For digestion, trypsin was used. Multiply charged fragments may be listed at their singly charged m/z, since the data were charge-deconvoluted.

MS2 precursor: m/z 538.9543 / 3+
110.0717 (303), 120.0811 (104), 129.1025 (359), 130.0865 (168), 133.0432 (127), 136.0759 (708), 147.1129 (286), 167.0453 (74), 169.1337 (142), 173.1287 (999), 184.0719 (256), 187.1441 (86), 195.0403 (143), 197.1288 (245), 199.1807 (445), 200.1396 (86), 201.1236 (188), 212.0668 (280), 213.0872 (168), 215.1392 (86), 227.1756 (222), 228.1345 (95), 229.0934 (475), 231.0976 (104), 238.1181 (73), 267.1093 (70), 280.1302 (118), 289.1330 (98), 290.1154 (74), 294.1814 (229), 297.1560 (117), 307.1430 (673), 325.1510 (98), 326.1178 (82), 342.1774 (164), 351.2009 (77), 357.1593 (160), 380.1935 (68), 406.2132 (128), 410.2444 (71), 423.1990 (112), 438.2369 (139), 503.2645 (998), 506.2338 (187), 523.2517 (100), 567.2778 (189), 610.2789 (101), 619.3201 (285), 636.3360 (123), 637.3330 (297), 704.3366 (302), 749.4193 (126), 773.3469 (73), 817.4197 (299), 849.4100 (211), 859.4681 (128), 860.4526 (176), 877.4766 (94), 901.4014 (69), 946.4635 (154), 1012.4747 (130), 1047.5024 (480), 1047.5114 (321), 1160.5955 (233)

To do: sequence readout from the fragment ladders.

Precursor neutral mass is 1613.841 Da (m/z 538.9543, charge state 3+).

y ions, from the C-terminus, starting at water plus a proton (19.018):
y1 147.1129: +128.0951 = K
y3 438.2369: +291.1240 = a gap, perhaps Q + Y
y4 567.2778: +129.0409 = E
y5 704.3366: +137.0588 = H
y6 817.4197: +113.0831 = L/I
y7 946.4635: +129.0438 = E
y8 1047.5114: +101.0479 = T
y9 1160.5955: +113.0841 = L/I
The last y ion falls 454.25 short of MH+, which corresponds to an open gap

b ladder as read from the N-terminus, with a proton (1.007) as the base:
b2 229.0934: +228.0861 = a gap, perhaps M + P, or N + N
b3 342.1774: +113.0840 = L/I

Across the two ladders, b 342.1774 to the complement of y 1160.5955: 113.08 = L/I

Result: [228.0861 Da]LLLTELHE[291.1240 Da]K, incomplete where a mass is shown. I and L are not distinguished.

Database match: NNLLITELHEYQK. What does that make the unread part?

The gap of 228.0861 is NN, calculated 228.086.
The gap of 291.1240 is YQ, calculated 291.122.
The whole peptide comes to 1613.841 Da, against 1613.841 measured.

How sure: confident
Annotated peaks: 110.0717 is imm(H); 129.1025 is y_1-H2O; 130.0865 is y_1-NH3; 136.0759 is imm(Y); 147.1129 is y_1; 212.0668 is b_2-NH3; 229.0934 is b_2; 325.1510 is b_3-NH3; 342.1774 is b_3; 380.1935 is internal-ELH; 438.2369 is y_3; 567.2778 is y_4; 704.3366 is y_5; 817.4197 is y_6; 946.4635 is y_7; 1047.5114 is y_8; 1160.5955 is y_9